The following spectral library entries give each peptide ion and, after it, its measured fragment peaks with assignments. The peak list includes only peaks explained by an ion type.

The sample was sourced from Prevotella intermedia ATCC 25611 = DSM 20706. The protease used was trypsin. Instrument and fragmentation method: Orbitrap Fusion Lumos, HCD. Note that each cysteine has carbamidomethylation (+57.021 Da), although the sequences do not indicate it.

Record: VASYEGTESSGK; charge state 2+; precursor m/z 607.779
129.10 <24> "y1-H2O"
136.08 <12> "imm Y"
143.12 <56> "a2"
147.11 <8> "y1"
171.11 <67> "b2"
204.13 <7> "y2"
223.11 <45> "SY-CO internal"
233.09 <4> "SY-H2O internal"
240.13 <11> "b3-H2O"
251.10 <9> "SY internal"
258.14 <28> "b3"
265.12 <5> "YE-CO internal"
291.17 <11> "y3"
293.11 <7> "YE internal"
378.20 <17> "y4"
403.20 <4> "b4-H2O"
507.24 <12> "y5"
513.72 <7> "y10-H2O^2+"
549.24 <8> "y11-H2O^2+"
598.78 <5> "precursor-H2O^2+"
647.30 <6> "y7-H2O"
665.31 <80> "y7"
776.34 <20> "y8-H2O"
794.35 <85> "y8"
957.41 <38> "y9"
1026.44 <6> "y10-H2O"
1044.45 <100> "y10"
1115.48 <35> "y11"
Confidence: very strong, 99%